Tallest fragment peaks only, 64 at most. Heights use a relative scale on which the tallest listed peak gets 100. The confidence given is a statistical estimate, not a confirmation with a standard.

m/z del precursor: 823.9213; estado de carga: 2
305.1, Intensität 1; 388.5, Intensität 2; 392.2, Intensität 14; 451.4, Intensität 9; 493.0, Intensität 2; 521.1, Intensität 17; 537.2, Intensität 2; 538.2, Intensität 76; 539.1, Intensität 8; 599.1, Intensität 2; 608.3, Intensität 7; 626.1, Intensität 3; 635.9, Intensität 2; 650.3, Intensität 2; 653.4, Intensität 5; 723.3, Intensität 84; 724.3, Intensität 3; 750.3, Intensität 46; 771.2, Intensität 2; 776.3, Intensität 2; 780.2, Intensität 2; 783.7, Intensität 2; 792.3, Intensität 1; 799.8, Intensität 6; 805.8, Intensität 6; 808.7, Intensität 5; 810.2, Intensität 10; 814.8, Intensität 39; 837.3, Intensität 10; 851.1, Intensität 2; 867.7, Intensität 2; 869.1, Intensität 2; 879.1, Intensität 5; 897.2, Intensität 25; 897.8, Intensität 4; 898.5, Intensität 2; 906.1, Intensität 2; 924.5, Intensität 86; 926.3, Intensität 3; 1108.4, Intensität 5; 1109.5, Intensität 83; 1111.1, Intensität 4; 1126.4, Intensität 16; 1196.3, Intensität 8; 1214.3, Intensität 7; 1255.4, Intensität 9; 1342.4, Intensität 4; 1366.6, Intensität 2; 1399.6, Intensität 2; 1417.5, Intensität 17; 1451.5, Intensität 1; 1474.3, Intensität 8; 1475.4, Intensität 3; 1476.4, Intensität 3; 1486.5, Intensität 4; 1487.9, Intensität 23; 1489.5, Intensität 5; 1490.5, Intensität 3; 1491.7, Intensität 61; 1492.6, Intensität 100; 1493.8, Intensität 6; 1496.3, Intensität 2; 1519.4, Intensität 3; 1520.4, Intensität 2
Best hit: [TMTpro]-SESDSSPDSK[TMTpro]
Confidence: high, 99%
Mods: a TMTpro tag on the N-terminus and a TMTpro tag on K10; Monoisotopic mass: 1645.8292 Da; Precursor mass error: -0.7 ppm; Matched intensity: 64%; Bond coverage: 9 of 9; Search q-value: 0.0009; From protein: Serine/arginine repetitive matrix protein 2 (SRRM2, Q9UQ35); Location: 1557-1566; Species: Homo sapiens; Observed mass: 1645.828 Da; Stretches of unproven order: none
Assignments: y6 at 924.5, b4 at 723.3, b8 at 1109.5, y2 at 538.2, y4 at 750.3, prec-18^2 at 814.8, b6 at 897.2, b2 at 521.1, y8 at 1126.4, b1 at 392.2, y5 at 837.3, b5 at 810.2, y9 at 1255.4, y1 at 451.4, b9 at 1196.3, y2 iso1 at 539.1, b3 at 608.3, y8-18 at 1108.4, y3 at 653.4, b6-18 at 879.1, b4 iso1 at 724.3, a2 at 493.0, b5-18 at 792.3

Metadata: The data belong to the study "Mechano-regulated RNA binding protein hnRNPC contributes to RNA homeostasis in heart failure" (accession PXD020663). The material is from Homo sapiens. The proteins had been digested by trypsin. Fragmentation: CID; instrument: Orbitrap Fusion Lumos. Fragment tolerance: 0.5 m/z.